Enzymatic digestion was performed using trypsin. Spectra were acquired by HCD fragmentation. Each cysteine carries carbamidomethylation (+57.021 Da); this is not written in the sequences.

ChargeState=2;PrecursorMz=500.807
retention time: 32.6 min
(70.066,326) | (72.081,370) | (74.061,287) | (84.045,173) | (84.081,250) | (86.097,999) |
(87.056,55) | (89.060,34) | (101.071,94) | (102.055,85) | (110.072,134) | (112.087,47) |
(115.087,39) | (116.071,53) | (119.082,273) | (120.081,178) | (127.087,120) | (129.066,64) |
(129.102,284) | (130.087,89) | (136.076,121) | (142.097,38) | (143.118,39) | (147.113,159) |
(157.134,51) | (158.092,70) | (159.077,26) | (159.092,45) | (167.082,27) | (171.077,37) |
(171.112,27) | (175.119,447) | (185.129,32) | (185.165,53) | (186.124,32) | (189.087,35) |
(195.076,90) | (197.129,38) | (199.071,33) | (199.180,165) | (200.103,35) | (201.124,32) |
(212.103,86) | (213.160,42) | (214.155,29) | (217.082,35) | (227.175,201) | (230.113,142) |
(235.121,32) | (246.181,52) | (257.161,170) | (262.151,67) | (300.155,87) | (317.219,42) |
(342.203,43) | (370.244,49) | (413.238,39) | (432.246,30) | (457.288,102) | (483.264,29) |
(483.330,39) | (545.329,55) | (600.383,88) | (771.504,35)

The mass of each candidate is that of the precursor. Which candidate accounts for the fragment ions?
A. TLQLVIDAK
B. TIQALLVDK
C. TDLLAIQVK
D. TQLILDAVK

Select D (TQLILDAVK). b and y ions with a match: 2 for A, 1 for B, 3 for C and 7 for D.

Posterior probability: 0.99
Annotation: 147.113 y1+ | 246.181 y2+ | 317.219 y3+ | 432.246 y4+ | 545.329 y5+ | 771.504 y7+ | 230.113 b2+ | 129.102 y1-H2O+ | 130.087 y1-NH3+ | 212.103 b2-H2O+ | 74.061 a1+ | 300.155 LDA internal | 342.203 ILD internal | 413.238 ILDA internal | 72.081 Imm-V | 84.045 Imm-Q-NH3 | 84.081 Imm-K-NH3 | 86.097 Imm-L/I | 101.071 Imm-Q